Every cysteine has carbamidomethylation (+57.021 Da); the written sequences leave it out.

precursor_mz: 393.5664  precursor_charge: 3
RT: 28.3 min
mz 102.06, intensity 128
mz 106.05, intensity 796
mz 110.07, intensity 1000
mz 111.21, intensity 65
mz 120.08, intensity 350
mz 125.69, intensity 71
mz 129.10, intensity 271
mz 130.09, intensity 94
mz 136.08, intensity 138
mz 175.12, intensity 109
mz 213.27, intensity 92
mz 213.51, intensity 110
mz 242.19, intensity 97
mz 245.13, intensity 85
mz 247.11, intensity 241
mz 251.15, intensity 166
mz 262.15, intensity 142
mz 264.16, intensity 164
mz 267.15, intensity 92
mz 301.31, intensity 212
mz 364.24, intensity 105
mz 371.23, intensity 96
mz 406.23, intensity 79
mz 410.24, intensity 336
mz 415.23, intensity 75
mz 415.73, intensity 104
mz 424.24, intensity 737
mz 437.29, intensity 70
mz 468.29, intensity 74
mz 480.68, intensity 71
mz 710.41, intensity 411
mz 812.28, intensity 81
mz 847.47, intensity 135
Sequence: KLEPELHLIS
Assignment confidence: 99%
Modified residues: none
Elemental formula: C54H91N13O16
Calculated monoisotopic mass: 1177.6707 Da
Error: +5.7 ppm
Matched intensity: 58%
Bond coverage: 6 of 9
Protein match: Stromelysin-1 (MMP3, P08254)
Protein positions: 321-330
Taxon: Homo sapiens
Observed mass: 1177.677 Da
Cleavage: one end was not made by the enzyme
Matched peaks:
immonium E: 102.06
y1+: 106.05
immonium H: 110.07
b2+: 242.19
LH internal: 251.15
LHL internal: 364.24
b3+: 371.23
b7-H2O++: 415.23
b7-NH3++: 415.73
b7++: 424.24
b4+: 468.29
b6+: 710.41
b7+: 847.47

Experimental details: The biological material was derived from Homo sapiens. Sample details: material: explant culture medium; clinical group: normal (Collins grade 0-1); treatment: mechanical injury + TNF-alpha/IL-6/sIL-6R; dose: 60% strain impact; 25 ng/mL TNF-alpha + 50 ng/mL IL-6 + 250 ng/mL sIL-6R; time: pooled medium days 3-21; medium: low-glucose phenol red-free DMEM. The protein sample was treated with trypsin for digestion. Peptides were fragmented with HCD and the spectra were recorded on Q Exactive HF-X.